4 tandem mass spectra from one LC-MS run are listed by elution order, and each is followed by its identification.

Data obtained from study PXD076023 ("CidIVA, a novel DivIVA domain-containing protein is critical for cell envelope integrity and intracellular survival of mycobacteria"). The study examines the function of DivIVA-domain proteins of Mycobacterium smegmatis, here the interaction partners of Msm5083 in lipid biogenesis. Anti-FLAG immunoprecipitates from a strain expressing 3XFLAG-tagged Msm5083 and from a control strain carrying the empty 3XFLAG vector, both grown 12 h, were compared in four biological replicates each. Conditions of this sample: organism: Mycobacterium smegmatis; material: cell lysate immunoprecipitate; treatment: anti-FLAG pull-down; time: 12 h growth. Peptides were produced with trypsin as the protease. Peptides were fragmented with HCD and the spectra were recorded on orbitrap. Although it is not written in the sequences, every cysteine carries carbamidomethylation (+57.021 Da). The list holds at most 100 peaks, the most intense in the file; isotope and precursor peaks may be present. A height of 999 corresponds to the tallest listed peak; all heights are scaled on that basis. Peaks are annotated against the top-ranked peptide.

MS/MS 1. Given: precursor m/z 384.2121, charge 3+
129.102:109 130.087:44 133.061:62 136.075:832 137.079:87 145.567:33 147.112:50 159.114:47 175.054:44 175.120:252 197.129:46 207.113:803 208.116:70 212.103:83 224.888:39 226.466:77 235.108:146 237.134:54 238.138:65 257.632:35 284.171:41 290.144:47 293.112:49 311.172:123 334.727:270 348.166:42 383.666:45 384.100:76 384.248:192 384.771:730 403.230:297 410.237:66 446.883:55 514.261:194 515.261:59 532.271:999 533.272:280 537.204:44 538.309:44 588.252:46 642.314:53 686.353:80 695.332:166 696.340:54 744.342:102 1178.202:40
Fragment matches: y1-H2O+ = 129.102; y1-NH3+ = 130.087; y1+ = 147.112; y3++ = 207.113; b2+ = 212.103; y4++ = 257.632; y2+ = 284.171; b3+ = 311.172; b4+ = 410.237; y4+ = 514.261; y4+ 13C = 515.261; y6+ = 642.314
Proposed sequence: PNVVVGATEHK
Conf.: almost certain, 99%
Other contenders: none found
Modifications: none | Order not fixed by the main ion series: P1-N2, G6-A7

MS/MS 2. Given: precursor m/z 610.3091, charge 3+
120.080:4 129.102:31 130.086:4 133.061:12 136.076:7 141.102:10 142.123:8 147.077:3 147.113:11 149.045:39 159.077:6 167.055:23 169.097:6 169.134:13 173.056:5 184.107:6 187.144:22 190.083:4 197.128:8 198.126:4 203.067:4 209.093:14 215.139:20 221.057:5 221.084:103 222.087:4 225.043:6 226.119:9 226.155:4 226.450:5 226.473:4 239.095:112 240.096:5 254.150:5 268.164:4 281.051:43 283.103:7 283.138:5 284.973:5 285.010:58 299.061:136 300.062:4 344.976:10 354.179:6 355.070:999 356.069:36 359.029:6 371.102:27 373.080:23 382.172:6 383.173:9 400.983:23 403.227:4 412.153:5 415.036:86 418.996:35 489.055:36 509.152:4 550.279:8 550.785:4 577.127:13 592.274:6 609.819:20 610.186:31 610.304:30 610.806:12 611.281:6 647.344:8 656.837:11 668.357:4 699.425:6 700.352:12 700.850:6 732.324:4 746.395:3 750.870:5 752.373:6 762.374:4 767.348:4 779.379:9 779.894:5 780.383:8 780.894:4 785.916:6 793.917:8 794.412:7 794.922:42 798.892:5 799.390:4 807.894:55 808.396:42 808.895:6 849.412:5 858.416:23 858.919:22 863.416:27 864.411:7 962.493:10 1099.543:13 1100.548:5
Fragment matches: a2+ = 187.144; b2-H2O+ = 197.128; b2+ = 215.139; b3-H2O+ = 254.150; y10++ = 550.279; y10++ 13C = 550.785; y6+ = 647.344; y13++ = 656.837; y14++ = 700.352; y14++ 13C = 700.850; y15++ = 750.870; y7+ = 762.374; y16++ = 779.379; y17-H2O++ = 798.892; y17-H2O++ 13C = 799.390; y17++ = 807.894; y17++ 13C = 808.396; y17++ 13C2 = 808.895; b10-H2O+ = 849.412; y18++ = 858.416; y18++ 13C = 858.919; y8+ = 863.416; y9+ = 962.493; y10+ = 1099.543; y10+ 13C = 1100.548
Proposed sequence: LTGGTSGGVHVTDVTNASR
Conf.: highly likely, 90%
Other contenders: none found
Modifications: none | Peptide ends: one end was not made by the enzyme | Order not fixed by the main ion series: G7-V9, V14-R19

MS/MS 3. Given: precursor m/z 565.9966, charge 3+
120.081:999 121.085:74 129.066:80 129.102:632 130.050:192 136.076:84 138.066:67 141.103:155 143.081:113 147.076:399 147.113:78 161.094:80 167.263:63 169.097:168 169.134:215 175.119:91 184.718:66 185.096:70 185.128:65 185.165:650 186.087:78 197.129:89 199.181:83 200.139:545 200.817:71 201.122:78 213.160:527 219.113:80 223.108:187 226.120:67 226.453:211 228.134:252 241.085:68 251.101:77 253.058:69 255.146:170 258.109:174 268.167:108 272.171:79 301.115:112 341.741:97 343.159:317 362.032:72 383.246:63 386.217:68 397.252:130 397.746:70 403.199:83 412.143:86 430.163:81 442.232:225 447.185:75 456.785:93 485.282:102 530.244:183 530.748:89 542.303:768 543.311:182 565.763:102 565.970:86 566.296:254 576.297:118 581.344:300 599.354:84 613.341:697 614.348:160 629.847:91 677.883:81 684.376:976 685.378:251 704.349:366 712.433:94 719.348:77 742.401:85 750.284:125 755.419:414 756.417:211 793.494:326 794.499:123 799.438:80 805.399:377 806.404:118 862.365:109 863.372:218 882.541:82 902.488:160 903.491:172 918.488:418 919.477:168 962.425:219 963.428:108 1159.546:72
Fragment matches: F immonium = 120.081; F immonium 13C = 121.085; y1+ = 175.119; y3-NH3++ = 185.096; a2+ = 185.165; b2+ = 213.160; internal VAG = 228.134; y2-NH3+ = 255.146; internal PVA = 268.167; y2+ = 272.171; y3+ = 386.217; b8++ = 397.252; y4+ = 485.282; y5+ = 542.303; y5+ 13C = 543.311; y6+ = 613.341; y6+ 13C = 614.348; y7+ = 684.376; y7+ 13C = 685.378; y8+ = 755.419; y8+ 13C = 756.417; b8+ = 793.494; b8+ 13C = 794.499; y9+ = 902.488; y9+ 13C = 903.491
Proposed sequence: VIKPVAGQFAAAGVNPR with an M+1 precursor
Conf.: almost certain, 99%
Other contenders: none found
Modifications: none | Order not fixed by the main ion series: V1-I2, K3-Q8

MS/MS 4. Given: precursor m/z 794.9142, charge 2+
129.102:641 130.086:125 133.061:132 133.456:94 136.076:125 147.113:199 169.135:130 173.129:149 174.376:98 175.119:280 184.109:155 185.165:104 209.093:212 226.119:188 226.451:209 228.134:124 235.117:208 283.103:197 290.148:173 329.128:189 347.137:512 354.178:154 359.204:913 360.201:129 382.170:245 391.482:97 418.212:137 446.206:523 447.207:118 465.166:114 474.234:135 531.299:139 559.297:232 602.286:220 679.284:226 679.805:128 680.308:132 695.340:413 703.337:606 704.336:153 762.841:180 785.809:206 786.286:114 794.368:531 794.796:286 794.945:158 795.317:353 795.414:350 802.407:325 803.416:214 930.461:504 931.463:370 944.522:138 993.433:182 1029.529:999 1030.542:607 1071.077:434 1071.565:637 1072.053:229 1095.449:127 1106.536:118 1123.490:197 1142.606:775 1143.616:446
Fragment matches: y1+ = 175.119; internal QV = 228.134; b3-H2O+ = 329.128; b3+ = 347.137; y3+ = 359.204; a4+ = 418.212; b4+ = 446.206; b4+ 13C = 447.207; y4+ = 474.234; a5+ = 531.299; b5+ = 559.297; y6+ = 602.286; y7+ = 703.337; y7+ 13C = 704.336; y8+ = 802.407; y8+ 13C = 803.416; y9+ = 930.461; y9+ 13C = 931.463; y10+ = 1029.529; y11+ = 1142.606; y11+ 13C = 1143.616
Proposed sequence: MSQVIVQVTGADPSR with an M+1 precursor
Conf.: almost certain, 99%
Other contenders: none found
Modifications: none | Order not fixed by the main ion series: M1-Q3, G10-A11, P13-S14